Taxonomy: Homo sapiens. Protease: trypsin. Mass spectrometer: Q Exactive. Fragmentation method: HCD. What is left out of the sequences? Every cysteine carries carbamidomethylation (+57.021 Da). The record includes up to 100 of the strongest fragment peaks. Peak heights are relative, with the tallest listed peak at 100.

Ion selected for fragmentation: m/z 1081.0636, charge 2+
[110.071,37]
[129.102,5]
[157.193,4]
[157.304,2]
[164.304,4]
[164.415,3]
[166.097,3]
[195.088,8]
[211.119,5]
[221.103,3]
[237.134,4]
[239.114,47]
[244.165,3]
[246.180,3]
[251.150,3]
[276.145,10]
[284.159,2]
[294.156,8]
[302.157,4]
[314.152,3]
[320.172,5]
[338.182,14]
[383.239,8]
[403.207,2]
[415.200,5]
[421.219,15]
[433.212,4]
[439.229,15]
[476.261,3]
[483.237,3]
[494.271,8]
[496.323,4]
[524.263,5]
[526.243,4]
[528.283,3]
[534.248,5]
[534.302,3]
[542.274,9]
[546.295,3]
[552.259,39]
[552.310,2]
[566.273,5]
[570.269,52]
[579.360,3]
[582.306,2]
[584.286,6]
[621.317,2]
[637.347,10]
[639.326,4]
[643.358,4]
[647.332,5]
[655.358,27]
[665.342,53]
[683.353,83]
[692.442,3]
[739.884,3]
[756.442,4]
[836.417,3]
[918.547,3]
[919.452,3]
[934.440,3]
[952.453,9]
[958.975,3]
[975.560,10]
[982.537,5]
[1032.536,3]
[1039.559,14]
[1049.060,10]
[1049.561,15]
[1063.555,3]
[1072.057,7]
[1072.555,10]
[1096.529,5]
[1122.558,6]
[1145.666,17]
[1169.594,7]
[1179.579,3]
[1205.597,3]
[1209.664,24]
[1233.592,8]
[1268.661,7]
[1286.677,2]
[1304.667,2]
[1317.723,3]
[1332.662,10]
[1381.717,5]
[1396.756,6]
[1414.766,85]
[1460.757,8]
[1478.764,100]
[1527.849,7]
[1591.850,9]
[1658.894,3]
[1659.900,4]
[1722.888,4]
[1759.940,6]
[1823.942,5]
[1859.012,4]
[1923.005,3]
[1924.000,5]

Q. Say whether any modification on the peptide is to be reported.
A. Yes. The peptide carries the following: oxidation on M16.

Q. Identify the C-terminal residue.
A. Lysine, K.

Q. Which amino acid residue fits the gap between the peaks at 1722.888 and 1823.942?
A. Observed difference: 101.054. Matching residue: threonine (T). Residue mass: 101.048.

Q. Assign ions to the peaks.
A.
y2 246.180
y3 383.239
y4 496.323
y5 643.358
y6 756.442
y8 982.537
y9 1039.559
y11 1209.664
y13 1381.717
y14 1478.764
y14^2 739.884
y15 1591.850
y16 1722.888
y17 1823.942
y18 1923.005
b2 239.114
b3 338.182
b4 439.229
b5 570.269
b6 683.353
b9 952.453
b11 1122.558
b12 1179.579
y1-H2O 129.102
y5-CH4SO 579.360
y6-CH4SO 692.442
y9-CH4SO 975.560
y11-CH4SO 1145.666
y14-CH4SO 1414.766
y14-H2O 1460.757
y15-CH4SO 1527.849
y16-CH4SO 1658.894
y17-CH4SO 1759.940
y18-CH4SO 1859.012
b2-H2O 221.103
b3-H2O 320.172
b4-H2O 421.219
b5-H2O 552.259
b6-H2O 665.342
b9-H2O 934.440
a2 211.119
a5 542.274
a6 655.358
parent-CH4SO^2 1049.060
parent-H2O^2 1072.057
parent-NH3^2 1072.555
internal HV 237.134
internal LH 251.150
internal TVTM 433.212
Imm-H 110.071
parent-CH4SO^2 M+1 1049.561
y16-CH4SO M+1 1659.900
y18 M+1 1924.000

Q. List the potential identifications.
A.
#1 HTVTMIPGDGIGPELM(+15.99)LHVK	almost certain, 99%

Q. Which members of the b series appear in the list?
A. b2, b3, b4, b5, b6, b9, b11 and b12.

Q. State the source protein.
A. Isocitrate dehydrogenase [NAD] subunit gamma, mitochondrial (IDH3G, P51553), residues 55 to 74.